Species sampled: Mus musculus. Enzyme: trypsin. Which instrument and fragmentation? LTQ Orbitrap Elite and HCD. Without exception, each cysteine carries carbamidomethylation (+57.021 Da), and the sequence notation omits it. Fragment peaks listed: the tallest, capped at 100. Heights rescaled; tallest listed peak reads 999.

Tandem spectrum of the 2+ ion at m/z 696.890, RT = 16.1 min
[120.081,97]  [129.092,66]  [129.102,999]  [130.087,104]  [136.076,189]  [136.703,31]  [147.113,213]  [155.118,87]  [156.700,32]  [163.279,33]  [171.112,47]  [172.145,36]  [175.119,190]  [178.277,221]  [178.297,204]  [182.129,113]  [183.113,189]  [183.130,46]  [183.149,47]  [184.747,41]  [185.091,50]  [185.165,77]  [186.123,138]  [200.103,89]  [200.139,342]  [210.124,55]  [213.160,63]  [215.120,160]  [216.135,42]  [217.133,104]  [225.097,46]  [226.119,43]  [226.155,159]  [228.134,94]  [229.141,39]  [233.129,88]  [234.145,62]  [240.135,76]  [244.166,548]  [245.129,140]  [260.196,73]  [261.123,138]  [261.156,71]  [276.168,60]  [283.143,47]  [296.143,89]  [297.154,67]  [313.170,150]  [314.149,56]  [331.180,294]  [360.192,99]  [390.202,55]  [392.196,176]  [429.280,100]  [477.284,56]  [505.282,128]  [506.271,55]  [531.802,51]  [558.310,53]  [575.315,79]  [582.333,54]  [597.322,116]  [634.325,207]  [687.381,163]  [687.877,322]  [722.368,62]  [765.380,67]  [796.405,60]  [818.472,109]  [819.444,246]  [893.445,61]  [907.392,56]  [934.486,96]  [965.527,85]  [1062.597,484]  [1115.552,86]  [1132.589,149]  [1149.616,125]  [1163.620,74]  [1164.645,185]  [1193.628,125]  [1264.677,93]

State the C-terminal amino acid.
K = lysine.

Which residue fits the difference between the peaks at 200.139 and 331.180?
Observed difference: 131.041. Matching residue: methionine (M). Residue mass: 131.040.

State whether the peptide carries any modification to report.
No reportable modification.

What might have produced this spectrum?
KAMPFFLEGKPK (confidence 99%)

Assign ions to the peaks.
immonium F (120.081), y1-H2O (129.102), y1-NH3 (130.087), y1 (147.113), a2 (172.145), b2-H2O (182.129), b2-NH3 (183.113), b2 (200.139), y2-H2O (226.155), y2 (244.166), b3-H2O (313.170), b3-NH3 (314.149), b3 (331.180), internal FLE (390.202), internal PFF (392.196), y4 (429.280), internal PFFL (505.282), y9^2 (531.802), b10^2 (575.315), y10^2 (597.322), internal PFFLE (634.325), parent-H2O^2 (687.877), b6 (722.368), y7 (818.472), y9 (1062.597), b10-NH3 (1132.589), b10 (1149.616), y10 (1193.628), y11 (1264.677)